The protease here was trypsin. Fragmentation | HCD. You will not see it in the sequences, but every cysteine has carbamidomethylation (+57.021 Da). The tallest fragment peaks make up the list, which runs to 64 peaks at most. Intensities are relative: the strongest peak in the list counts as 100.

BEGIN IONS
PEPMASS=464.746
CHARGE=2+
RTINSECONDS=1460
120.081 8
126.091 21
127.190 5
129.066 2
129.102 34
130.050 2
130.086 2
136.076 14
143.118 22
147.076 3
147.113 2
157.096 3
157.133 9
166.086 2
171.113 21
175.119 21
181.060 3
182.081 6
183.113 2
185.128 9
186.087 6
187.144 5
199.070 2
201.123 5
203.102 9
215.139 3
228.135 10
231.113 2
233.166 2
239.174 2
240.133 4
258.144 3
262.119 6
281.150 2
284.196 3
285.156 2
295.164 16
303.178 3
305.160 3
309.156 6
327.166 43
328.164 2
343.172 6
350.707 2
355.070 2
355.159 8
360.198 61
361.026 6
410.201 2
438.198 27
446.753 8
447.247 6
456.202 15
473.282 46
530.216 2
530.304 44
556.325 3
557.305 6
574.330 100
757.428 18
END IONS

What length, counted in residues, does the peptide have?
9 amino acid residues.

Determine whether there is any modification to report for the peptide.
Yes, the peptide carries cyclisation to pyroglutamate on the N-terminus.

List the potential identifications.
1. [Gln->pyro-Glu]-QSGVTLGQR (confidence 99%)

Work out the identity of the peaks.
129.102 = GV-CO internal | 143.118 = LG-CO internal | 157.096 = GV internal | 171.113 = LG internal | 175.119 = y1+ | 181.060 = b2-H2O+ | 183.113 = VT-H2O internal | 186.087 = GQ internal | 187.144 = TL-CO internal | 199.070 = b2+ | 201.123 = VT internal | 215.139 = TL internal | 240.133 = GVT-H2O internal | 258.144 = GVT internal | 303.178 = y2+ | 327.166 = a4+ | 343.172 = y3-NH3+ | 355.159 = b4+ | 360.198 = y3+ | 438.198 = b5-H2O+ | 456.202 = b5+ | 473.282 = y4+ | 556.325 = y5-H2O+ | 557.305 = y5-NH3+ | 574.330 = y5+

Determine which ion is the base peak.
m/z 574.330 is y5+: the last 5 residues (TLGQR), charge 1+.

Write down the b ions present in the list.
b2, b4 and b5.